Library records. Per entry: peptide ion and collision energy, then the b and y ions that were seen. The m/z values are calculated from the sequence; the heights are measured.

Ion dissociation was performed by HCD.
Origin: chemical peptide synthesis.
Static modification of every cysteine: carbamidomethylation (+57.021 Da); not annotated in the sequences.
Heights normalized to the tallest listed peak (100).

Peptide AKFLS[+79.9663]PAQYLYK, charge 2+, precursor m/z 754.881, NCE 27
BEGIN PEAKS
147.113: 21.00 <y1>,
200.139: 56.98 <b2>,
310.176: 39.99 <y2>,
347.208: 26.00 <b3>,
423.260: 15.00 <y3>,
460.292: 22.00 <b4>,
586.324: 25.00 <y4>,
627.290: 4.00 <b5>,
655.315: 18.01 <y10^2+>,
714.382: 10.00 <y5>,
719.363: 16.00 <y11^2+>,
724.343: 5.00 <b6>,
785.419: 6.00 <y6>,
795.380: 3.00 <b7>,
882.472: 100.00 <y7>,
923.439: 12.00 <b8>,
1049.470: 39.99 <y8>,
1086.502: 12.00 <b9>,
1162.554: 24.00 <y9>,
1199.586: 18.99 <b10>,
1309.623: 37.01 <y10>,
1362.649: 10.00 <b11>
END PEAKS

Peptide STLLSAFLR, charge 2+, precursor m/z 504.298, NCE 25
BEGIN PEAKS
175.119: 3.00 <y1>,
189.087: 22.00 <b2>,
288.203: 2.00 <y2>,
302.171: 27.00 <b3>,
353.716: 1.00 <y6^2+>,
410.258: 7.00 <y7^2+>,
415.255: 8.00 <b4>,
435.271: 9.00 <y3>,
460.782: 1.00 <y8^2+>,
502.287: 2.00 <b5>,
506.309: 20.00 <y4>,
593.341: 100.00 <y5>,
706.425: 64.99 <y6>,
819.509: 37.01 <y7>
END PEAKS

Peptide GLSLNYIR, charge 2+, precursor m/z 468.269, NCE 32
BEGIN PEAKS
171.113: 29.00 <b2>,
175.119: 18.01 <y1>,
258.145: 12.00 <b3>,
288.203: 8.00 <y2>,
451.266: 18.01 <y3>,
565.309: 72.02 <y4>,
678.393: 26.00 <y5>,
765.425: 100.00 <y6>
END PEAKS

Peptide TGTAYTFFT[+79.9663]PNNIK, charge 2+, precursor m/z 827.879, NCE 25
BEGIN PEAKS
147.113: 21.00 <y1>,
159.076: 6.00 <b2>,
260.124: 18.01 <b3>,
260.197: 10.00 <y2>,
331.161: 23.00 <b4>,
494.225: 24.00 <b5>,
585.336: 66.99 <y5>,
595.272: 17.00 <b6>,
742.341: 26.00 <b7>,
766.349: 33.01 <y6>,
913.418: 60.99 <y7>,
1060.486: 64.99 <y8>,
1161.534: 100.00 <y9>,
1324.597: 48.00 <y10>,
1395.634: 15.00 <y11>
END PEAKS

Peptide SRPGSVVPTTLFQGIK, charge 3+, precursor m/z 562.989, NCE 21
BEGIN PEAKS
147.113: 2.00 <y1>,
292.661: 5.00 <b6^2+>,
317.218: 2.00 <y3>,
342.195: 30.00 <b7^2+>,
390.722: 3.00 <b8^2+>,
403.742: 1.00 <y7^2+>,
441.246: 2.00 <b9^2+>,
445.277: 1.00 <y4>,
491.769: 1.00 <b10^2+>,
502.792: 100.00 <y9^2+>,
548.311: 1.00 <b11^2+>,
552.327: 5.00 <y10^2+>,
584.315: 45.00 <b6>,
592.345: 8.00 <y5>,
683.383: 68.99 <b7>,
705.429: 4.00 <y6>,
714.386: 2.00 <b14^2+>,
770.928: 1.00 <b15^2+>,
806.477: 7.00 <y7>,
907.525: 5.00 <y8>,
1004.578: 39.99 <y9>
END PEAKS

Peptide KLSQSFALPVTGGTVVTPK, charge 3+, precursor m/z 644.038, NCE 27
BEGIN PEAKS
147.113: 2.00 <y1>,
244.166: 12.00 <y2>,
345.213: 11.00 <y3>,
346.192: 2.00 <b6^2+>,
381.711: 7.00 <b7^2+>,
430.248: 10.00 <y9^2+>,
438.253: 6.00 <b8^2+>,
444.282: 5.00 <y4>,
479.782: 1.00 <y10^2+>,
486.779: 23.00 <b9^2+>,
528.308: 64.99 <y11^2+>,
536.313: 2.00 <b10^2+>,
543.350: 5.00 <y5>,
544.309: 2.00 <b5>,
584.850: 3.00 <y12^2+>,
586.837: 4.00 <b11^2+>,
615.348: 2.00 <b12^2+>,
643.859: 10.00 <b13^2+>,
691.377: 6.00 <b6>,
694.383: 2.00 <b14^2+>,
701.419: 17.00 <y7>,
758.441: 49.00 <y8>,
762.414: 37.99 <b7>,
859.488: 81.01 <y9>,
875.499: 100.00 <b8>,
958.557: 15.00 <y10>,
1055.609: 30.00 <y11>,
1071.620: 14.00 <b10>
END PEAKS